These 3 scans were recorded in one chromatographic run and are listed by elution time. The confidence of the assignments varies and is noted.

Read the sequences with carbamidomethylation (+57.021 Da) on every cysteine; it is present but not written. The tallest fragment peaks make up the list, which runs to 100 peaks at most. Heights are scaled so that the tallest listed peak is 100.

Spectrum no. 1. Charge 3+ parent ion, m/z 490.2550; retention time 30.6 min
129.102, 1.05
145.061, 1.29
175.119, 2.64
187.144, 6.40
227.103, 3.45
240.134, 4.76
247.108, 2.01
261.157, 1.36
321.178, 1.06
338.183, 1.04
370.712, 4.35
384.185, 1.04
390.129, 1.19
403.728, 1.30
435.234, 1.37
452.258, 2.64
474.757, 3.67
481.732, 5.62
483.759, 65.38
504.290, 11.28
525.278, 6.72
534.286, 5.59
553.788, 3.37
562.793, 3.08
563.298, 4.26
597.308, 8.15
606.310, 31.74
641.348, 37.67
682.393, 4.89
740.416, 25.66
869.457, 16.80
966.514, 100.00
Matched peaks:
y1	175.12
y4	504.29
y5	641.35
y5^2+	321.18
y6	740.42
y6^2+	370.71
y7	869.46
y7^2+	435.23
y8	966.51
y8^2+	483.76
y9^2+	534.29
y10^2+	562.79
y11^2+	606.31
b1	145.06
y8-18^2+	474.76
y9-18^2+	525.28
y10-18^2+	553.79
y11-18^2+	597.31
b2-18	240.13
b4-18	384.19
internal PE	227.10
y10^2+ isotope	563.30
Top hit: (+43.01)-TLSGTPEVHSNKR (good, 90%)
Elemental formula: C60H101N21O22
Precursor mass error: +0.1 ppm
Share of listed intensity explained: 93%
Protein match: Collagen alpha-3(VI) chain (COL6A3, P12111)
Residues: 626-638
Species: Homo sapiens
Observed mass: 1467.743 Da
Order not fixed by the main ion series: S10-K12

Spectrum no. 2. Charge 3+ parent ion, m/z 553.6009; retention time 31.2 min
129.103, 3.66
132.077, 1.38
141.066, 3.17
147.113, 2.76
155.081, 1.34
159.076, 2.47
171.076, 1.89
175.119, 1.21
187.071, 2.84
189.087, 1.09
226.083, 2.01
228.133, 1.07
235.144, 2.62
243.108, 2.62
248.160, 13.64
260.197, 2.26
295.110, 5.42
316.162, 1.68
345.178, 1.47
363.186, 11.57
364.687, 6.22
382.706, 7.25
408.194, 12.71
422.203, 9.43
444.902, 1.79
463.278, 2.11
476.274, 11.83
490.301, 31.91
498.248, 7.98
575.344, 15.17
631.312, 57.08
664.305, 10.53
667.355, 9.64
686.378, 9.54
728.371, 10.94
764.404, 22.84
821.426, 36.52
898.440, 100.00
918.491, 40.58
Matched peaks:
y1	175.12
y7	631.31
y7^2+	316.16
y8	728.37
y8^2+	364.69
y10	898.44
y11^2+	498.25
b2	243.11
b7	664.31
b2-17	226.08
internal SA-18	141.07
internal GP	155.08
internal SA	159.08
internal P(+15.99)G	171.08
internal P(+15.99)GPPG	422.20
Top hit: NQP(+15.99)GPPGPP(+15.99)GPP(+15.99)GSAGAR (speculative, 20%) or NQPGPP(+15.99)GPP(+15.99)GPP(+15.99)GSAGAR (speculative, 20%)
These differ only in where the modification sits.
Observed mass: 1657.781 Da

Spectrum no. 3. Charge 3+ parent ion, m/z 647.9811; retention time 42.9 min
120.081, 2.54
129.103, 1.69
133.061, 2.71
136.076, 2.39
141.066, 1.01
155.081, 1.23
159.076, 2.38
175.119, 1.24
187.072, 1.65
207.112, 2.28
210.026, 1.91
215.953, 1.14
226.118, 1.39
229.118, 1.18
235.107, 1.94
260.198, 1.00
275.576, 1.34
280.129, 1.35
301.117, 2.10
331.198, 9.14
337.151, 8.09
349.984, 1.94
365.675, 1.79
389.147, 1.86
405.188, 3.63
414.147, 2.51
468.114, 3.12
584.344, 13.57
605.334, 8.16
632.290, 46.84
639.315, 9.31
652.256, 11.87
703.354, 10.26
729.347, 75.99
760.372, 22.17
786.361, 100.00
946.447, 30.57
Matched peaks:
y6	632.29
y7	729.35
y8	786.36
b2	187.07
b10	946.45
y1-18	129.10
y13-17^2+	639.32
b15-18^2+	703.35
a2	159.08
internal GP	155.08
internal P(+15.99)GPH	405.19
Top hit: GEP(+15.99)GPHGIQGPIGPP(+15.99)GEEGK (speculative, 35%)
Observed mass: 1940.921 Da

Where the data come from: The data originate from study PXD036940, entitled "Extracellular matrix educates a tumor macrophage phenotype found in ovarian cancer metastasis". Sampled organism(s): Homo sapiens. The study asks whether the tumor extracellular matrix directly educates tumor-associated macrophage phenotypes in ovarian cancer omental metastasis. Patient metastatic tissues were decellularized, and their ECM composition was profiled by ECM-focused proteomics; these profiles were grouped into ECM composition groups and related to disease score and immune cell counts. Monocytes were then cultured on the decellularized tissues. Conditions of this sample: clinical group: ovarian cancer metastasis; extract: ECM enrichment, urea solubilization, trypsin digest. Protease for the digest: trypsin. The instrument was Q Exactive.